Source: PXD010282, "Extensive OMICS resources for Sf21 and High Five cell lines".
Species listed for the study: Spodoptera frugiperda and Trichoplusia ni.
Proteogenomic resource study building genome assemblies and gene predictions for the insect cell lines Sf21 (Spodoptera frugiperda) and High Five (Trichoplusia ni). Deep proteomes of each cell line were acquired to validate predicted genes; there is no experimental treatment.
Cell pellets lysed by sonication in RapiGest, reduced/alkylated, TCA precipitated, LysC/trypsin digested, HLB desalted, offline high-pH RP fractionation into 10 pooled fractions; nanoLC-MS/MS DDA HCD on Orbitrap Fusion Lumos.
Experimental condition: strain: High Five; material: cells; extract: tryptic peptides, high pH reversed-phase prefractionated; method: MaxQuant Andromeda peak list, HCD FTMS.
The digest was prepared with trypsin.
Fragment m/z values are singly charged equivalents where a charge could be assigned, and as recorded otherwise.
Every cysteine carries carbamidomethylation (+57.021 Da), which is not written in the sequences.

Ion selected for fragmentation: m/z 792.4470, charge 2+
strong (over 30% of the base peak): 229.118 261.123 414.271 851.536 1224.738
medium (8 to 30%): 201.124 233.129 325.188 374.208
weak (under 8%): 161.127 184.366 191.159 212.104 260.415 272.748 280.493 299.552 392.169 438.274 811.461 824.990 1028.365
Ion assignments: 414.27 [y4] | 851.54 [y8] | 1224.74 [y11] | 229.12 [b2] | 201.12 [a2] | 212.10 [int PN] | 233.13 [int PY-CO] | 261.12 [int PY] | 325.19 [int LPN] | 374.21 [int PYL] | 438.27 [int LPNI]
Match: DLMPYLPNIIPGLK - 0.90
Chemical formula: C75H122N16O19S | Calculated mass: 1582.8793 Da | Matched intensity: 88% | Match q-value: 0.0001 | Observed mass: 1582.879 Da | Order taken from the database: D1-L2, P4-L6, P7-I10, P11-K14